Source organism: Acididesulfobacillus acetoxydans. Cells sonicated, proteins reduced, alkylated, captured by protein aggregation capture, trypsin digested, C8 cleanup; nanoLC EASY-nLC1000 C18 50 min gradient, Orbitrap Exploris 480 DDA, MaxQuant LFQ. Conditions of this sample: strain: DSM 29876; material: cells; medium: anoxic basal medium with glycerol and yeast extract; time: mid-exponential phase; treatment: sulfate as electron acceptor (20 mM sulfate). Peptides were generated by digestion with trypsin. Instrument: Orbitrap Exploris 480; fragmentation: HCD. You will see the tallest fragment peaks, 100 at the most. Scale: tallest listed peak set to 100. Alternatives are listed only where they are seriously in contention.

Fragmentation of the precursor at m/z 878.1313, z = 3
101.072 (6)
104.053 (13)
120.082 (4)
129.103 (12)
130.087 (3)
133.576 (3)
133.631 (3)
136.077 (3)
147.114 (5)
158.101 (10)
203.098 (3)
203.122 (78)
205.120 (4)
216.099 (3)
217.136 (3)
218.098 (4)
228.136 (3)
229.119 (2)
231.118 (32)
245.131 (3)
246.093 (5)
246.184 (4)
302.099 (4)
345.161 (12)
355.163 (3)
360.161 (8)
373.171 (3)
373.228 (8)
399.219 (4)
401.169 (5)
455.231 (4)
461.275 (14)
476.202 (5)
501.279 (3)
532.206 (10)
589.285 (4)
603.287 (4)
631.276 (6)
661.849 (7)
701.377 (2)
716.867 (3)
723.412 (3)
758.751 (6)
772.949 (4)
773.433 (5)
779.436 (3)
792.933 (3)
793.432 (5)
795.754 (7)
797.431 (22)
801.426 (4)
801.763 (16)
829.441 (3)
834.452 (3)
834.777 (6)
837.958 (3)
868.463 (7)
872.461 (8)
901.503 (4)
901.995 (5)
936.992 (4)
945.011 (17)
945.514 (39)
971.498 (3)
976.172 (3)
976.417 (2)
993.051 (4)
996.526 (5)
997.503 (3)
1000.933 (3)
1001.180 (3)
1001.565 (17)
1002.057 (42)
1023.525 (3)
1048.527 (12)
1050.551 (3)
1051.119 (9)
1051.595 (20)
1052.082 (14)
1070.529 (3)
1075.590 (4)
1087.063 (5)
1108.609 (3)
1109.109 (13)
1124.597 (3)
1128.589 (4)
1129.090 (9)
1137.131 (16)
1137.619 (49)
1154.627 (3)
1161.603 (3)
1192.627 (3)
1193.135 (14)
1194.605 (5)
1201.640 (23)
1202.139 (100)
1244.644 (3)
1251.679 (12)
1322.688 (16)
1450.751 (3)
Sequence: MVEGDVISQEVRKLGLSTNDSQVK (0.99)
PTMs: none
Calculated monoisotopic mass: 2631.3538 Da
Matched intensity: 43%
Cleavages seen: 15 of 23
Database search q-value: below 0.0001
Residues whose order the peaks leave open: Q9-E10, R12-K13, G15-D20, S21-Q22
Assignments: 203.122 is a2 | 945.514 is y17^2+i | 231.118 is b2 | 1201.640 is y22^2 | 1001.565 is y18^2 | 945.011 is y17^2 | 1137.131 is y21^2 | 461.275 is y4 | 1193.135 is y22-NH3^2 | 104.053 is immonium M | 1048.527 is y10 | 129.103 is y1-H2O | 532.206 is b5 | 1129.090 is y21-NH3^2+i | 872.461 is precursor-NH3^3 | 360.161 is b3 | 631.276 is b6 | 101.072 is immonium Q | 401.169 is int(VEGD) | 147.114 is y1 | 793.432 is b14^2+i | 1128.589 is y21-NH3^2 | 801.426 is y22^3 | 302.099 is int(EGD) | 246.184 is y2 | 772.949 is y14^2 | 901.503 is y16^2 | 993.051 is y18-NH3^2 | 603.287 is a6 | 1108.609 is y20^2 | 792.933 is b14^2 | 834.452 is y23^3 | 1192.627 is y22-H2O^2 | 130.087 is y1-NH3 | 723.412 is y13^2 | 1161.603 is y11